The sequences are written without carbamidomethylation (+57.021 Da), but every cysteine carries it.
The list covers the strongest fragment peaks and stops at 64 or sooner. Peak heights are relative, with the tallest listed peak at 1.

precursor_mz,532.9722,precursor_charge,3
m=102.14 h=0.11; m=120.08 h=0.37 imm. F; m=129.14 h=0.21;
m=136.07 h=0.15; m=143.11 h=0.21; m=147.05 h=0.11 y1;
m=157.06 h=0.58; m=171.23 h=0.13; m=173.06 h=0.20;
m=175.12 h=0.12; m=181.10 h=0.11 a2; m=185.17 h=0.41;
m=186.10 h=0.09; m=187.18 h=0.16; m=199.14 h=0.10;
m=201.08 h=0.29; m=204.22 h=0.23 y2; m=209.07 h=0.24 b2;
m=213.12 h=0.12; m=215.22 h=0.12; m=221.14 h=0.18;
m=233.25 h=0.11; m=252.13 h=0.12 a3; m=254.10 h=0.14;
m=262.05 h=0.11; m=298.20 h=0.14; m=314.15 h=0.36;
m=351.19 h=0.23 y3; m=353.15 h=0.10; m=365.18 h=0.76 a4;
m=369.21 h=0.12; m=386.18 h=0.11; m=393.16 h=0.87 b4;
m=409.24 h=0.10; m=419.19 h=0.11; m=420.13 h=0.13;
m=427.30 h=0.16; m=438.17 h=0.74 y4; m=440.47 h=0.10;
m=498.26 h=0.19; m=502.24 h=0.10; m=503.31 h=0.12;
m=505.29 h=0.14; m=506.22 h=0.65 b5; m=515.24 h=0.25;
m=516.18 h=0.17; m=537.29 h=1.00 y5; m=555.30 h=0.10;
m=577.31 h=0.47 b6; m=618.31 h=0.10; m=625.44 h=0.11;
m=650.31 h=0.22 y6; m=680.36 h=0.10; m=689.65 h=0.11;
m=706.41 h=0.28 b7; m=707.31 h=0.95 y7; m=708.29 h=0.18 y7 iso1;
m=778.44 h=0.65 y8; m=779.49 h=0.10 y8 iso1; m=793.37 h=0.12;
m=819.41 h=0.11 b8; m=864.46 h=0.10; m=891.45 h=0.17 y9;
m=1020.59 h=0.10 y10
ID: (pyro)-EPAILAEIAGIVSFGK - fair, 70%

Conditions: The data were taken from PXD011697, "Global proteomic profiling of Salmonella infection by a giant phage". This one is from Salmonella phage SPN3US. Sample details: material: cells; medium: M9CA medium with glucose. Proteins were subjected to digestion with trypsin. The mass spectrometer used for acquisition was Orbitrap Fusion Lumos. Fragments were measured at unit resolution, so match them within 0.5 m/z.